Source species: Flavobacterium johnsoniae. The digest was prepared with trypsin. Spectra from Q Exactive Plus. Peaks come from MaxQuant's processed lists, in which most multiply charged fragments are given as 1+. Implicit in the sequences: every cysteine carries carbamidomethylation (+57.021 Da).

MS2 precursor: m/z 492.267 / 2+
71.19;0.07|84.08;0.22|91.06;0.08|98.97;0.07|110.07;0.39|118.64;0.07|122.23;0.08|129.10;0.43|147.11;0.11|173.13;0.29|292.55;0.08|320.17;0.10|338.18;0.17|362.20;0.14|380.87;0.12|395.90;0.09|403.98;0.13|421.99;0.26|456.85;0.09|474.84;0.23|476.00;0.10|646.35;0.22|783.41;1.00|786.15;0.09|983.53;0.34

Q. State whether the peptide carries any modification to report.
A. No, none to report.

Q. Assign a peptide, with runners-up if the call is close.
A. SLHGQVTNK - 0.99

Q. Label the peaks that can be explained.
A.
immonium K-NH3: 84.08
immonium H: 110.07
y1-H2O: 129.10
y1: 147.11
a2: 173.13
b3-H2O: 320.17
b3: 338.18
y3: 362.20
y6: 646.35
y7: 783.41
prec: 983.53

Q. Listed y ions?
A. y1, y3, y6 and y7.

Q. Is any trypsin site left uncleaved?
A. Zero missed sites.

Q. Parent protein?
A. CarboxypepD_reg-like domain-containing protein (BKM63_09865, A0A1J7CQN5), residues 26 to 34 (other genes whose proteins hold it: 1).

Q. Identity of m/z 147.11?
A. m/z 147.11: y1, the last residue (K), charge 1+.